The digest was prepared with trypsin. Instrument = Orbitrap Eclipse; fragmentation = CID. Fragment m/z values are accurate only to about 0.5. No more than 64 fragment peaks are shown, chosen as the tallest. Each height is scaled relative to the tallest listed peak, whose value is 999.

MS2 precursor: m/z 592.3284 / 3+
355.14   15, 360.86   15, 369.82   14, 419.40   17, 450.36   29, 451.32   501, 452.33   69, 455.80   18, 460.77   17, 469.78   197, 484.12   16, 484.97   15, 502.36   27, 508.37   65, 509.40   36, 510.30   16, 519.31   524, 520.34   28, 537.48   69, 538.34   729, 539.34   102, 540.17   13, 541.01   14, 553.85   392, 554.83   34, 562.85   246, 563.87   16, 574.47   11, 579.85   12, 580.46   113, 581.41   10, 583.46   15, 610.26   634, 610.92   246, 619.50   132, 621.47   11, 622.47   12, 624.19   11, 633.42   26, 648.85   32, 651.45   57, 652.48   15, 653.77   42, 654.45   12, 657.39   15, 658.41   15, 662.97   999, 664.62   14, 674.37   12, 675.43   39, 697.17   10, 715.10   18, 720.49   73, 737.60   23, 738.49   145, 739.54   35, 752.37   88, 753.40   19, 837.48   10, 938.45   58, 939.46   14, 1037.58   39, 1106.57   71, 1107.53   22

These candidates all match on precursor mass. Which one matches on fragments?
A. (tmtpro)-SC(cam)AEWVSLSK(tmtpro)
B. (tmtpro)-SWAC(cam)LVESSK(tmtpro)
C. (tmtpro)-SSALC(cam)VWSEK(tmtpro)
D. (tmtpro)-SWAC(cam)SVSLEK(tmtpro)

Pick A, (tmtpro)-SC(cam)AEWVSLSK(tmtpro). Matches (b and y ions) = 10 for A, 4 for B, 4 for C and 4 for D.

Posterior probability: 99%
Ions assigned: 451.32 (y1), 538.34 (y2), 651.45 (y3), 738.49 (y4), 752.37 (b4), 938.45 (b5), 469.78 (b5²⁺), 1037.58 (b6), 519.31 (b6²⁺), 562.85 (b7²⁺), 619.50 (b8²⁺), 662.97 (b9²⁺), 633.42 (y3-H2O), 720.49 (y4-H2O), 1106.57 (b7-H2O), 553.85 (b7-H2O²⁺), 610.26 (b8-H2O²⁺), 452.33 (y1+i), 539.34 (y2+i), 652.48 (y3+i), 739.54 (y4+i), 753.40 (b4+i), 939.46 (b5+i), 1107.53 (b7-H2O+i)